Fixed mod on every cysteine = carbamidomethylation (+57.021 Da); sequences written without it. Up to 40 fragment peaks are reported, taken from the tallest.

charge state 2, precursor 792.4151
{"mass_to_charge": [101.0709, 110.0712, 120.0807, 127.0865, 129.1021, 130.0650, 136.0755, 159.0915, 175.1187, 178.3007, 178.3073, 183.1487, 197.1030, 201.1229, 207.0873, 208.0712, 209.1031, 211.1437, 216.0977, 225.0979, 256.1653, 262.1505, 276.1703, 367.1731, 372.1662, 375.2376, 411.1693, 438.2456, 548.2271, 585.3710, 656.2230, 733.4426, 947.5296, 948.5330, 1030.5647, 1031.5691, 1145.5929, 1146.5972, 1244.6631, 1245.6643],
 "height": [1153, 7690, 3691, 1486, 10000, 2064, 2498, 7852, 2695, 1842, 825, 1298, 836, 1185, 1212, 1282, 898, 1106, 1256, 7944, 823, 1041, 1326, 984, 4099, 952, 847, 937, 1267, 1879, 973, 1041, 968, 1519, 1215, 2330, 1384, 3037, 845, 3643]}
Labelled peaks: 175.1187 -> y1 +R; 262.1505 -> y2 +S; 585.3710 -> y5 +PII; 947.5296 -> y8 +SQF; 276.1703 -> b2 +FK; 375.2376 -> b3 +V; 1030.5647 -> y9-CH4SO; 1145.5929 -> y10-CH4SO; 1244.6631 -> y11-CH4SO; 101.0709 -> immonium Q; 120.0807 -> immonium F
Best match: FKVDM[Oxidation]SQFPIISR [90%]
Modifications: oxidation on M5
Chemical formula: C72H114N18O20S
Monoisotopic mass: 1582.8177 Da
Cleavages seen: 6 of 12
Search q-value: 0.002
Measured neutral mass: 1582.816 Da
Residues the ladder does not order: F1-K2, D4-M5, S6-F8, P9-I11

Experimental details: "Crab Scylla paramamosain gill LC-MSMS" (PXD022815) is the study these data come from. The material is from Scylla paramamosain. Proteolysis: trypsin. Instrument = Orbitrap Fusion Lumos; fragmentation = HCD.